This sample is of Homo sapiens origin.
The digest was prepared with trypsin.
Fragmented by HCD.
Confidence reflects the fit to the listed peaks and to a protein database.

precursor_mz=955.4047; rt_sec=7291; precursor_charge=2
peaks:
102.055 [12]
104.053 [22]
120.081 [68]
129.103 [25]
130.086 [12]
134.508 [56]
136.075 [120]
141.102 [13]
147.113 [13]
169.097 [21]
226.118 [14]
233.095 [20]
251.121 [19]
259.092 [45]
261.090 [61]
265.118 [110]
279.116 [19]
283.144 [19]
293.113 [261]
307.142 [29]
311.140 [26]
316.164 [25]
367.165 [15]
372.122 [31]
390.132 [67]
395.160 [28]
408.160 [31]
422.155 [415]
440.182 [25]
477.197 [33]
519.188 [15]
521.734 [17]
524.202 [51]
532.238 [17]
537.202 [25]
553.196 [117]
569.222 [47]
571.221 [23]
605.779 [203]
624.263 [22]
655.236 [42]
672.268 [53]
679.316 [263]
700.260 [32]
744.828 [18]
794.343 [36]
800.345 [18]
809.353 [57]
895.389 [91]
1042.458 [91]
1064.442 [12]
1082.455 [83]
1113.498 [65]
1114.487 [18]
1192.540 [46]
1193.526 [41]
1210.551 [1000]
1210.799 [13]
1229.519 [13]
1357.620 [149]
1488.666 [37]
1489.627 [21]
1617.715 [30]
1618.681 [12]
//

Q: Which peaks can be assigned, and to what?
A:
102.055 imm. E
104.053 imm. M
120.081 imm. F
129.103 y1-H2O
130.086 y1-NH3
136.075 imm. Y
141.102 internal PA-CO
147.113 y1
169.097 internal PA
233.095 internal EM-CO
251.121 internal MF-CO
259.092 internal EE
261.090 internal EM
265.118 a2
279.116 internal MF
293.113 b2
307.142 y2
316.164 internal FPA
372.122 internal EEM-H2O
390.132 internal EEM
408.160 internal EMF
422.155 b3
521.734 y8 2+
532.238 internal PAFTD
537.202 internal EEMF
553.196 b4
605.779 y10 2+
672.268 a5
679.316 y5
700.260 b5
744.828 y12 2+
794.343 y6
800.345 y13-H2O 2+
809.353 y13 2+
895.389 y7
1042.458 y8
1113.498 y9
1192.540 y10-H2O
1193.526 y10-NH3
1210.551 y10
1357.620 y11
1488.666 y12
1617.715 y13

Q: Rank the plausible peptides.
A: YEEMFPAFTDSREC[+57.0215]K (almost certain, 99%)

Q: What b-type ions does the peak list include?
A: b2, b3, b4 and b5.